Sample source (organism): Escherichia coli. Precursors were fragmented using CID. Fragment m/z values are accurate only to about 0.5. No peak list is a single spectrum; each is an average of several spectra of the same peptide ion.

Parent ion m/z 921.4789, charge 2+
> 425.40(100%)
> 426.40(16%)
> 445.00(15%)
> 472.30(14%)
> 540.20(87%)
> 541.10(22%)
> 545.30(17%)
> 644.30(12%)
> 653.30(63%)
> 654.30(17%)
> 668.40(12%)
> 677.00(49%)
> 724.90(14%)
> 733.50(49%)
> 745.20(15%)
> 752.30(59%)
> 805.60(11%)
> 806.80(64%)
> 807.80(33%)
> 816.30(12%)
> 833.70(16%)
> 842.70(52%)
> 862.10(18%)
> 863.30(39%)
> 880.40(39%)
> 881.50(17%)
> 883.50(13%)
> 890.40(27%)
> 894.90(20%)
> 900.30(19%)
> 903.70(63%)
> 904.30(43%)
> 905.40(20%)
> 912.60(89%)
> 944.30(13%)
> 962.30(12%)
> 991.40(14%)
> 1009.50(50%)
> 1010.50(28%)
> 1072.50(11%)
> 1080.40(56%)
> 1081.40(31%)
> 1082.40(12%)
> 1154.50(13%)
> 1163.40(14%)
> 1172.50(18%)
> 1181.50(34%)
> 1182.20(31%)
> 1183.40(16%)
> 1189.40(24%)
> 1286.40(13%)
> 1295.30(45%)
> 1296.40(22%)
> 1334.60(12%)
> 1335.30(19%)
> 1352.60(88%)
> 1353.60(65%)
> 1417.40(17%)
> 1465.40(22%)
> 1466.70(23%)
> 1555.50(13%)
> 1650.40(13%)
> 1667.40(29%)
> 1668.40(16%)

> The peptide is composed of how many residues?
The peptide is 17 residues long.

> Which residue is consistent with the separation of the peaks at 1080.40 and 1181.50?
Subtraction gives 101.10, which matches the residue mass of threonine (T) (101.05).

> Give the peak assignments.
472.30 b5-H2O | 540.20 y4 | 541.10 y4 iso1 | 644.30 b7-NH3 | 653.30 y5 | 654.30 y5 iso1 | 677.00 y12++ | 733.50 y13++ | 745.20 b8-NH3 | 752.30 y6 | 806.80 y14++ | 816.30 b9-NH3 | 842.70 y15++ | 880.40 y7 | 881.50 y7 iso1 | 912.60 prec-H2O++ | 944.30 b10-H2O | 962.30 b10 | 991.40 y8-H2O | 1009.50 y8 | 1010.50 y8 iso1 | 1072.50 b11-H2O | 1080.40 y9 | 1081.40 y9 iso1 | 1172.50 b12-NH3 | 1181.50 y10 | 1189.40 b12 | 1334.60 y12-H2O | 1352.60 y12 | 1353.60 y12 iso1

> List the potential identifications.
SAAFLGNTAEQVIDHLR
Probability correct: 99%

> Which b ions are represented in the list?
b10 and b12.

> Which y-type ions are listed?
y4, y5, y6, y7, y8, y9, y10, y12, y13, y14 and y15.

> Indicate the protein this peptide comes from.
Universal stress protein E (uspE, P0AAC0), residues 277 to 293.